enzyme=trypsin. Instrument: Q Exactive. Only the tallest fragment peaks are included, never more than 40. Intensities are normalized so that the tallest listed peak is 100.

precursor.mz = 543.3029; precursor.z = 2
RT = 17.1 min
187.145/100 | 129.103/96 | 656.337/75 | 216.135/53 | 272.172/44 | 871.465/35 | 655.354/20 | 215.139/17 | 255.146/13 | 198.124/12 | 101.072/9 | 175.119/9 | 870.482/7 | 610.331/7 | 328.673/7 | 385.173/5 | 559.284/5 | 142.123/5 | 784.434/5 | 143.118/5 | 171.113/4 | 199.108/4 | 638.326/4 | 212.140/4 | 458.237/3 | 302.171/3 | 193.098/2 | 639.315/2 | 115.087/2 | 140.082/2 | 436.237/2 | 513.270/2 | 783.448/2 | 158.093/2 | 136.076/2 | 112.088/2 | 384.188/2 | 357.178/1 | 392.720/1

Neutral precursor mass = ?
Take the m/z, subtract 1.00728, multiply what remains by 2, and you get 1084.591 Da.

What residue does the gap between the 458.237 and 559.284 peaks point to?
Peak-to-peak difference 101.047; matches threonine (T), residue mass 101.048.

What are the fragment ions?
y1+ +R 175.12
y2+ +P 272.17
y4+ +GQ[Deamidated] 458.24
y5+ +T 559.28
y6+ +P 656.34
y6++ 328.67
y7+ +K 784.43
y7++ 392.72
y8+ +S 871.47
y8++ 436.24
b2+ +TI 215.14
b3+ +S 302.17
y1-NH3+ 158.09
y2-NH3+ 255.15
y3-NH3+ 384.19
y6-H2O+ 638.33
y6-NH3+ 639.32
a2+ 187.15
PT-CO internal 171.11
SK-H2O internal 198.12
PT internal 199.11
SK internal 216.14
PTGQ[Deamidated] internal 385.17
imm. R-NH3 112.09

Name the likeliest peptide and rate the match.
TISKPTGQ[Deamidated]PR
P(correct): 99%